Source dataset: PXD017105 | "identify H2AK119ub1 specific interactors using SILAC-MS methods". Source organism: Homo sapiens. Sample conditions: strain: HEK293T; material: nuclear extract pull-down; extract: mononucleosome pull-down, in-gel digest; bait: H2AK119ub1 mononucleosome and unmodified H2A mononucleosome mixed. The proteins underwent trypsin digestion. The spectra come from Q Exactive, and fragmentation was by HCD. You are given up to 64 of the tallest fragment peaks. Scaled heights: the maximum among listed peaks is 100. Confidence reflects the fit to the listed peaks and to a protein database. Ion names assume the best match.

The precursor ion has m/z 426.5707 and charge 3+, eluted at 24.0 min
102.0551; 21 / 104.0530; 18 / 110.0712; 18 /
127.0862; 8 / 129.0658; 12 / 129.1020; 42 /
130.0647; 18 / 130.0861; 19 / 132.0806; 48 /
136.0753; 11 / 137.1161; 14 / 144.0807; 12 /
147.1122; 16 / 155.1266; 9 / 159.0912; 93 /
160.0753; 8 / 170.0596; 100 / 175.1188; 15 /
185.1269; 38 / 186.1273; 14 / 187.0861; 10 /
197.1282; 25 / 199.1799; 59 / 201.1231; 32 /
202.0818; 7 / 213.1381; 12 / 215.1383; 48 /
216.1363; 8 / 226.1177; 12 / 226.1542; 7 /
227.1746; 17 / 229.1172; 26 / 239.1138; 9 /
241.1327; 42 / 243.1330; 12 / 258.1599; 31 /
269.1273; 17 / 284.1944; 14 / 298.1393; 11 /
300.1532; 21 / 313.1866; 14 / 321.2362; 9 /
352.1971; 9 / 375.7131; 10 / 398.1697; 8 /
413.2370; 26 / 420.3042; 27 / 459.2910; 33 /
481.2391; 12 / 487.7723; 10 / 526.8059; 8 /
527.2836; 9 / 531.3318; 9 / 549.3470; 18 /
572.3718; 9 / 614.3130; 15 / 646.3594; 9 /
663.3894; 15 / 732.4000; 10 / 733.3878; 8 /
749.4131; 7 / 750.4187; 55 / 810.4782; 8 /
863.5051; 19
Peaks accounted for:
155.1266  y1
321.2362  y2
420.3042  y3
549.3470  y4
663.3894  y5
750.4187  y6
375.7131  y6++
863.5051  y7
137.1161  y1-H2O
531.3318  y4-H2O
646.3594  y5-NH3
733.3878  y6-NH3
487.7723  y8-H2O++
258.1599  a2
102.0551  imm. E
159.0912  imm. W
Proposed sequence: WVEISNEVR[Label:13C(6)15N(4)]K[Label:13C(6)15N(2)] (confidence 99%)
PTMs: a heavy SILAC label on R9 and a heavy SILAC label on K10
Molecular formula: C44[13C]12H90N10[15N]6O17
Theoretical neutral mass: 1276.6895 Da
Precursor mass error: +0.6 ppm
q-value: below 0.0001
Species: Homo sapiens
Observed mass: 1276.690 Da
Stretches of unproven order: W1-E3